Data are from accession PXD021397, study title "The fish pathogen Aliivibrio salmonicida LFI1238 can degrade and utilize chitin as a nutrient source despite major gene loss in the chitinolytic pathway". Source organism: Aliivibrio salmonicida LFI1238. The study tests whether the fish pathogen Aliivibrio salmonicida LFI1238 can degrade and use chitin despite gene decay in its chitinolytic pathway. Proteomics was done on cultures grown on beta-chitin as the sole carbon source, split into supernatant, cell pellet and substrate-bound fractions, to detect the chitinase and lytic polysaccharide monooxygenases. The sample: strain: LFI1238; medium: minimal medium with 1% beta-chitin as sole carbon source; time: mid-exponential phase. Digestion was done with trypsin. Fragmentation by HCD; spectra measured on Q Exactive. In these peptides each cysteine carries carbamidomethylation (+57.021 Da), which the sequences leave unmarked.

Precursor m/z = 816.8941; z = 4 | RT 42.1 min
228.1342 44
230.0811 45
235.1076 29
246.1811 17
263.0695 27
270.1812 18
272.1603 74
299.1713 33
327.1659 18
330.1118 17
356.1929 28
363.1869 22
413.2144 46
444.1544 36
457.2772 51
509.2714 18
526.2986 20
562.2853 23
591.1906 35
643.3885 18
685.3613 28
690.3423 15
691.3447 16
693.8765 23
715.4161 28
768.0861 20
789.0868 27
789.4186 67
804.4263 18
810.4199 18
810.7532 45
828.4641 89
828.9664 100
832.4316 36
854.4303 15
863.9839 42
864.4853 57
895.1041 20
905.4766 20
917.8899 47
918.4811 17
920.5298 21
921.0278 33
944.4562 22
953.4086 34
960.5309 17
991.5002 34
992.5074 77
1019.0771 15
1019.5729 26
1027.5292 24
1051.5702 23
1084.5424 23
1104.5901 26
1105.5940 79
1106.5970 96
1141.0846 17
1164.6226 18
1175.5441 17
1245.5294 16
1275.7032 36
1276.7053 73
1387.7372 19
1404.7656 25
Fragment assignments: y2 +VK (246.1811), y4 +PN (457.2772), y6 +NN (685.3613), y7 +F (832.4316), y8 +K (960.5309), y10 +GF (1164.6226), y19++ (1084.5424), y20++ +L (1141.0846), y24+++ (895.1041), b3 +SLA (272.1603)
ID: SLAYM(ox)DGTELDFAKEGLNEGFKFNNPNVK - very likely
Chemical formula: C145H218N36O48S
Calculated monoisotopic mass: 3263.5445 Da
Precursor mass error: +0.9 ppm
Matched intensity: 14%
Bonds covered: 10 of 28
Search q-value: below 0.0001
Protein match: Iron-binding protein IscA (iscA, B6EGX7)
Residues: 68-96
Observed mass: 3263.547 Da
Residues the ladder does not order: S1-A3, Y4-M5, D6-E9, D11-E19, G20-F21, P26-N27, V28-K29
Apparently also in the isolation window: NIQGIISTLQAQSEK, 2+, precursor 815.44. Ions: b2 (228.1342), b3 (356.1929), y3 (363.1869), b4 (413.2144), b5 (526.2986), y5 (562.2853), y6 (690.3423), y9 (991.5002), y10 (1104.5901)